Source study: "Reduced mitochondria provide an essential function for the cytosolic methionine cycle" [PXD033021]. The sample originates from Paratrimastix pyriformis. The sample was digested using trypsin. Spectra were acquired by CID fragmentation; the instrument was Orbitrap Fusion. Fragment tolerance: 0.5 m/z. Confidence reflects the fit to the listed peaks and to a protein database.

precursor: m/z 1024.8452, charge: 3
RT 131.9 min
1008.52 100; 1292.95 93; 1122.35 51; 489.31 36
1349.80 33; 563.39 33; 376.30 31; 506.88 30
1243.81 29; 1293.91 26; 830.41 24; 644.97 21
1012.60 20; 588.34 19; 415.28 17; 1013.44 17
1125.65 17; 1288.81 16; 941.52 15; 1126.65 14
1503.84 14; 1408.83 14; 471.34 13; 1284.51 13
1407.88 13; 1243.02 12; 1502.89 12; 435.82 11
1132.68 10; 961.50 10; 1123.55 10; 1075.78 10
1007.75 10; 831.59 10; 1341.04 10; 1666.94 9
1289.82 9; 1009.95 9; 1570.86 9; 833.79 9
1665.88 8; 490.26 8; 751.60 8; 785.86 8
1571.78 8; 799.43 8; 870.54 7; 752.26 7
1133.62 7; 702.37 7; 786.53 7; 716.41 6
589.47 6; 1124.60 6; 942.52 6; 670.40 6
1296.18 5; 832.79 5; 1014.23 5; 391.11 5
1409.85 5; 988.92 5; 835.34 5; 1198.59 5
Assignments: 376.30 [y1], 489.31 [y2], 588.34 [y3], 716.41 [y4], 830.41 [y5], 961.50 [y6], 1075.78 [y7], 1132.68 [y8], 1407.88 [y10], 1570.86 [y11], 785.86 [y11^2], 835.34 [y12^2], 415.28 [b3], 670.40 [b6], 799.43 [b7], 870.54 [b8], 435.82 [b8^2], 941.52 [b9], 1012.60 [b10], 506.88 [b10^2], 1125.65 [b11], 563.39 [b11^2], 1288.81 [b12], 644.97 [b12^2], 702.37 [b13^2], 1502.89 [b14], 752.26 [b14^2], 1665.88 [b15], 833.79 [b15^2], 1122.35 [b20^2], 1243.02 [b22^2], 471.34 [y2-18 or b9^2], 1292.95 [b23^2 or y9], 490.26 [y2 iso1], 589.47 [y3 iso1], 831.59 [y5 iso1], 942.52 [b9 iso1], 1126.65 [b11 iso1], 1133.62 [y8 iso1], 1289.82 [b12 iso1], 1408.83 [y10 iso1], 1571.78 [y11 iso1], 1666.94 [b15 iso1]
Putative peptide: [+229.1629]-GGAPGTEAAALYDVYDC[+57.0215]GNMNQVLK[+229.1629] (high, 99%)
Modifications: a TMT 6/10/11-plex tag on the N-terminus, carbamidomethylation on C17 and a TMT 6/10/11-plex tag on K25
Elemental formula: C127[13C]8H212N32[15N]2O43S2
Precursor error: +1.3 ppm
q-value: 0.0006
Precursor neutral mass: 3071.514 Da